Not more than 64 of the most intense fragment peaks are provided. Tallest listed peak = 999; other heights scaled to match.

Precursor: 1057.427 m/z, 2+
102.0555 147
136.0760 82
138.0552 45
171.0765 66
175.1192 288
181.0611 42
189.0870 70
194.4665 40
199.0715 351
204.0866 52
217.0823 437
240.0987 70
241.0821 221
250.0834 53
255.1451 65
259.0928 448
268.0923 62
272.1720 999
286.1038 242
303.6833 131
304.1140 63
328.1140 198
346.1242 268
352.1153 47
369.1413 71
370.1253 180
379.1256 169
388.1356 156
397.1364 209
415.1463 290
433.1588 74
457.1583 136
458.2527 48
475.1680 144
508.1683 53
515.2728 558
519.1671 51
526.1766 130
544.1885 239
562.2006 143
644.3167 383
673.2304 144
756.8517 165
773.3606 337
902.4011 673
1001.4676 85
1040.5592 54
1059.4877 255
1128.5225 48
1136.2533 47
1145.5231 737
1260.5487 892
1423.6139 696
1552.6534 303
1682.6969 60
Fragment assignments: 102.06 = a1; 136.08 = Y immonium; 175.12 = y1; 189.09 = a2; 199.07 = b2-H2O; 217.08 = b2; 241.08 = internal EE-H2O; 255.15 = y2-NH3; 259.09 = internal EE; 272.17 = y2; 286.10 = b3-H2O; 304.11 = b3; 328.11 = internal SEE-H2O; 346.12 = internal SEE; 370.13 = internal EEE-H2O; 388.14 = internal EEE; 415.15 = b4-H2O; 433.16 = b4; 458.25 = y3; 475.17 = internal SEEE; 515.27 = y4; 544.19 = b5-H2O; 562.20 = b5; 644.32 = y5; 673.23 = b6-H2O; 773.36 = y6; 902.40 = y7; 1001.47 = y8; 1145.52 = y10; 1260.55 = y11; 1423.61 = y12; 1552.65 = y13
Best match: ESSEEEYDSGVEEEGWPR
Match confidence: secure
Could also be: none in contention
Calculated mass: 2112.8396 Da | Share of listed intensity explained: 83% | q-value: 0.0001 | Stretches of unproven order: E1-S2, S9-G10

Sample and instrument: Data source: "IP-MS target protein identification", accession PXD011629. Sample conditions: material: SDS-PAGE gel band of immunoprecipitate; treatment: immunoprecipitation with monoclonal antibody; extract: antibody pull-down, in-gel digest. Peptides were generated by digestion with trypsin. The data were collected using HCD fragmentation.